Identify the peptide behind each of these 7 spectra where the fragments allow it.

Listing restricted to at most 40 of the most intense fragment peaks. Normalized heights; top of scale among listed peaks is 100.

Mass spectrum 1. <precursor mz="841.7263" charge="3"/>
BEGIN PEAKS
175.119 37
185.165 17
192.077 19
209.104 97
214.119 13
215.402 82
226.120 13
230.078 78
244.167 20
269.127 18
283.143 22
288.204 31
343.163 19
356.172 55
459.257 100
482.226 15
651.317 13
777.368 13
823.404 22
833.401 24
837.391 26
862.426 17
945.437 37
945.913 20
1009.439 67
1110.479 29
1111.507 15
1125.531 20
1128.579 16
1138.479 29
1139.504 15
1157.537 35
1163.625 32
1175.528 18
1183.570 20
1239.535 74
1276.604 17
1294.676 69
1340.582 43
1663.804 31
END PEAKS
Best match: AHFEQWGTLTDC[Carbamidomethyl]VVM[Oxidation]RDPNTK picked at isotope +2
Estimated confidence: tentative, 55%
Not ruled out: something unlisted, tentative, 45%
Labelled peaks:
BEGIN PEAKS
175.119 37 = ?
185.165 17 = ?
192.077 19 = ?
209.104 97 = b2
214.119 13 = ?
215.402 82 = ?
226.120 13 = ?
230.078 78 = ?
244.167 20 = ?
269.127 18 = ?
283.143 22 = ?
288.204 31 = ?
343.163 19 = ?
356.172 55 = b3
459.257 100 = y4
482.226 15 = ?
651.317 13 = ?
777.368 13 = ?
823.404 22 = ?
833.401 24 = y14^2
837.391 26 = ?
862.426 17 = ?
945.437 37 = ?
945.913 20 = ?
1009.439 67 = ?
1110.479 29 = ?
1111.507 15 = ?
1125.531 20 = ?
1128.579 16 = ?
1138.479 29 = ?
1139.504 15 = ?
1157.537 35 = ?
1163.625 32 = ?
1175.528 18 = ?
1183.570 20 = ?
1239.535 74 = ?
1276.604 17 = ?
1294.676 69 = ?
1340.582 43 = ?
1663.804 31 = ?
END PEAKS

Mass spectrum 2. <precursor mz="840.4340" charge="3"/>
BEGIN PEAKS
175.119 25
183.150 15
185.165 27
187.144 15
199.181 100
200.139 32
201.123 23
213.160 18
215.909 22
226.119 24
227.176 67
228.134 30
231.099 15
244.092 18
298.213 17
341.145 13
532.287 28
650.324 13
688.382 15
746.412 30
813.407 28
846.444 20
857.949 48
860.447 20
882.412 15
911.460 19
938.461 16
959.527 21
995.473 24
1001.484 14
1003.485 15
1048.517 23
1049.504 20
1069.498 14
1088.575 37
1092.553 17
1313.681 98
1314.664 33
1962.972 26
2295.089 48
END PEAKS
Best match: IFTASSVASMPIPQENVTITAGQR picked at isotope +1
Estimated confidence: fairly confident, 85%
Not ruled out: something unlisted, doubtful, 15%
Protein match: Ubiquitin-associated protein 2-like isoform X1 (ubap2l, A0A8M2B5X1)
Order not shown by the fragments: I1-M10, P13-Q14, N16-V17, T18-I19, T20-Q23
Labelled peaks:
BEGIN PEAKS
175.119 25 = y1
183.150 15 = ?
185.165 27 = ?
187.144 15 = ?
199.181 100 = ?
200.139 32 = ?
201.123 23 = ?
213.160 18 = ?
215.909 22 = ?
226.119 24 = ?
227.176 67 = ?
228.134 30 = ?
231.099 15 = ?
244.092 18 = ?
298.213 17 = ?
341.145 13 = ?
532.287 28 = y5
650.324 13 = ?
688.382 15 = ?
746.412 30 = y7
813.407 28 = ?
846.444 20 = b9-H2O
857.949 48 = ?
860.447 20 = ?
882.412 15 = ?
911.460 19 = ?
938.461 16 = ?
959.527 21 = y9
995.473 24 = b10
1001.484 14 = ?
1003.485 15 = ?
1048.517 23 = ?
1049.504 20 = ?
1069.498 14 = ?
1088.575 37 = y10
1092.553 17 = b11
1313.681 98 = y12
1314.664 33 = ?
1962.972 26 = ?
2295.089 48 = ?
END PEAKS

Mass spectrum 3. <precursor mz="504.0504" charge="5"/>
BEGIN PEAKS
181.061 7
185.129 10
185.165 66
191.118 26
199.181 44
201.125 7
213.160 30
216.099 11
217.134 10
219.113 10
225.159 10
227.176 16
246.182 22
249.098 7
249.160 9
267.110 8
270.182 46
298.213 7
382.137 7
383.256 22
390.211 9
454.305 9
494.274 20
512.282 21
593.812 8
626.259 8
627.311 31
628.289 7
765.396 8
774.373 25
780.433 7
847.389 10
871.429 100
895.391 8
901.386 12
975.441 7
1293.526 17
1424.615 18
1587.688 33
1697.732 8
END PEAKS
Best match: unassigned

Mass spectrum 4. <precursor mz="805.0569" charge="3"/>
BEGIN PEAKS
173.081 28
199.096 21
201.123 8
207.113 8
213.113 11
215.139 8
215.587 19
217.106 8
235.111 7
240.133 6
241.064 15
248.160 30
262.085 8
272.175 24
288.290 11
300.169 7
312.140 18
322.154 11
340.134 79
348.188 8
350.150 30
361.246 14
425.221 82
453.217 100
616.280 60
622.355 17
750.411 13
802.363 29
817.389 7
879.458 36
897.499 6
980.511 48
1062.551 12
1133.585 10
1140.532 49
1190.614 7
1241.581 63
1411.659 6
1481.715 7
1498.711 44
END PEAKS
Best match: C[Pyro-carbamidomethyl]PVLYWLSGLTC[Carbamidomethyl]TEQNFITK
Estimated confidence: leaning, 75%
Not ruled out: something unlisted, doubtful, 25%
Labelled peaks:
BEGIN PEAKS
173.081 28 = ?
199.096 21 = ?
201.123 8 = int(LS)
207.113 8 = ?
213.113 11 = ?
215.139 8 = int(LT)
215.587 19 = ?
217.106 8 = ?
235.111 7 = ?
240.133 6 = ?
241.064 15 = b2
248.160 30 = y2
262.085 8 = int(TC[Carbamidomethyl])
272.175 24 = int(WL-CO)
288.290 11 = ?
300.169 7 = int(WL)
312.140 18 = a3
322.154 11 = int(YW-CO)
340.134 79 = b3
348.188 8 = ?
350.150 30 = int(YW)
361.246 14 = y3
425.221 82 = a4
453.217 100 = b4
616.280 60 = b5
622.355 17 = y5
750.411 13 = y6
802.363 29 = b6
817.389 7 = ?
879.458 36 = y7
897.499 6 = ?
980.511 48 = y8
1062.551 12 = ?
1133.585 10 = ?
1140.532 49 = y9
1190.614 7 = ?
1241.581 63 = y10
1411.659 6 = ?
1481.715 7 = ?
1498.711 44 = y13
END PEAKS

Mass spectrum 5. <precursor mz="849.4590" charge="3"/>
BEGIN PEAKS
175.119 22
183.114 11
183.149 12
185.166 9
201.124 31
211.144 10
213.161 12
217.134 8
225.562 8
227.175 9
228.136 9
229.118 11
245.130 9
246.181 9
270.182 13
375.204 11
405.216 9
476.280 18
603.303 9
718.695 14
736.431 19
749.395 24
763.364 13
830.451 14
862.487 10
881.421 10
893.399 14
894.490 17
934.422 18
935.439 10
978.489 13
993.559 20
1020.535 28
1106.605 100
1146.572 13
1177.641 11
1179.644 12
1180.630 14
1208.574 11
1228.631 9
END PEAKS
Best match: STNPIIM[Oxidation]IGPGTGIAPFIGFIQER picked at isotope +1
Estimated confidence: tentative, 55%
Not ruled out: STNPIIMIGP[Oxidation]GTGIAPFIGFIQER picked at isotope +1, doubtful, 20%; STNP[Oxidation]IIMIGPGTGIAPFIGFIQER picked at isotope +1, doubtful, 10%; something unlisted, doubtful, 15%
Localization is not certain.
Protein match: P450 (Cytochrome) oxidoreductase b isoform X1 (porb, A0AC58HA80)
Labelled peaks (first sequence):
BEGIN PEAKS
175.119 22 = y1
183.114 11 = ?
183.149 12 = ?
185.166 9 = ?
201.124 31 = ?
211.144 10 = ?
213.161 12 = ?
217.134 8 = ?
225.562 8 = ?
227.175 9 = ?
228.136 9 = ?
229.118 11 = ?
245.130 9 = ?
246.181 9 = ?
270.182 13 = ?
375.204 11 = y6^2
405.216 9 = ?
476.280 18 = ?
603.303 9 = ?
718.695 14 = ?
736.431 19 = ?
749.395 24 = y6
763.364 13 = ?
830.451 14 = y16^2
862.487 10 = y7
881.421 10 = ?
893.399 14 = ?
894.490 17 = ?
934.422 18 = ?
935.439 10 = ?
978.489 13 = ?
993.559 20 = ?
1020.535 28 = ?
1106.605 100 = y9
1146.572 13 = ?
1177.641 11 = y10
1179.644 12 = ?
1180.630 14 = ?
1208.574 11 = ?
1228.631 9 = ?
END PEAKS

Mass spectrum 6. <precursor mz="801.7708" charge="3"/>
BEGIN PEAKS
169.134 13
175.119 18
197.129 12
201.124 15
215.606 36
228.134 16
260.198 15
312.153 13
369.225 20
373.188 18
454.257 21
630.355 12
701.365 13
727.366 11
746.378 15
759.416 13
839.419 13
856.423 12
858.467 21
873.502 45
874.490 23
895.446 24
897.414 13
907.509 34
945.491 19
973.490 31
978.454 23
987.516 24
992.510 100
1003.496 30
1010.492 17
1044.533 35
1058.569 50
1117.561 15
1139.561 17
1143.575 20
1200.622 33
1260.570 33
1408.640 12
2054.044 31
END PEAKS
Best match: IQRFLSQPFQVAEVFTGHLGK picked at isotope +1
Estimated confidence: fairly confident, 90%
Protein match: ATP synthase subunit beta (atp5f1b, A8WGC6)
Order not shown by the fragments: I1-Q7, P8-V11, F15-K21
Labelled peaks:
BEGIN PEAKS
169.134 13 = ?
175.119 18 = ?
197.129 12 = ?
201.124 15 = ?
215.606 36 = ?
228.134 16 = ?
260.198 15 = ?
312.153 13 = ?
369.225 20 = ?
373.188 18 = ?
454.257 21 = ?
630.355 12 = ?
701.365 13 = ?
727.366 11 = ?
746.378 15 = ?
759.416 13 = y7
839.419 13 = ?
856.423 12 = ?
858.467 21 = y8
873.502 45 = b7
874.490 23 = ?
895.446 24 = ?
897.414 13 = ?
907.509 34 = ?
945.491 19 = ?
973.490 31 = ?
978.454 23 = ?
987.516 24 = y9
992.510 100 = ?
1003.496 30 = ?
1010.492 17 = ?
1044.533 35 = ?
1058.569 50 = y10
1117.561 15 = ?
1139.561 17 = ?
1143.575 20 = ?
1200.622 33 = ?
1260.570 33 = ?
1408.640 12 = ?
2054.044 31 = ?
END PEAKS

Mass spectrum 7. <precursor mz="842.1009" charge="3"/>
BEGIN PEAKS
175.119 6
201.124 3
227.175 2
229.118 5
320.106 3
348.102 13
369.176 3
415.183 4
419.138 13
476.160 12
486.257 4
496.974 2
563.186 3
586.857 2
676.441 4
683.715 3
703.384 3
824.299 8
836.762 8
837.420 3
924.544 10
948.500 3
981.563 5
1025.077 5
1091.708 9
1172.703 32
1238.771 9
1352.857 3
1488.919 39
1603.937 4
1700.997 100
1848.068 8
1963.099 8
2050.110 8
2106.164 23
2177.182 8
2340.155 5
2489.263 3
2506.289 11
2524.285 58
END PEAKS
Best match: C[Pyro-carbamidomethyl]GFAGSNFPDHIFPALVGRPIIR
Estimated confidence: leaning, 70%
Not ruled out: something unlisted, doubtful, 30%
Labelled peaks:
BEGIN PEAKS
175.119 6 = y1
201.124 3 = ?
227.175 2 = int(II)
229.118 5 = ?
320.106 3 = a3
348.102 13 = b3
369.176 3 = ?
415.183 4 = ?
419.138 13 = b4
476.160 12 = b5
486.257 4 = ?
496.974 2 = ?
563.186 3 = b6
586.857 2 = ?
676.441 4 = y12^2
683.715 3 = ?
703.384 3 = ?
824.299 8 = b8
836.762 8 = ?
837.420 3 = ?
924.544 10 = y16^2
948.500 3 = ?
981.563 5 = y17^2
1025.077 5 = y18^2
1091.708 9 = y10
1172.703 32 = ?
1238.771 9 = y11
1352.857 3 = ?
1488.919 39 = y13
1603.937 4 = y14
1700.997 100 = y15
1848.068 8 = y16
1963.099 8 = ?
2050.110 8 = ?
2106.164 23 = y19
2177.182 8 = y20
2340.155 5 = ?
2489.263 3 = ?
2506.289 11 = ?
2524.285 58 = p
END PEAKS

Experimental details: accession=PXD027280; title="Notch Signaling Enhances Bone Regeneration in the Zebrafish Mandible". The sample was sourced from Danio rerio. The digestion used trypsin. The spectra were recorded on Q Exactive HF. Fragment m/z values are singly charged equivalents where a charge could be assigned, and as recorded otherwise.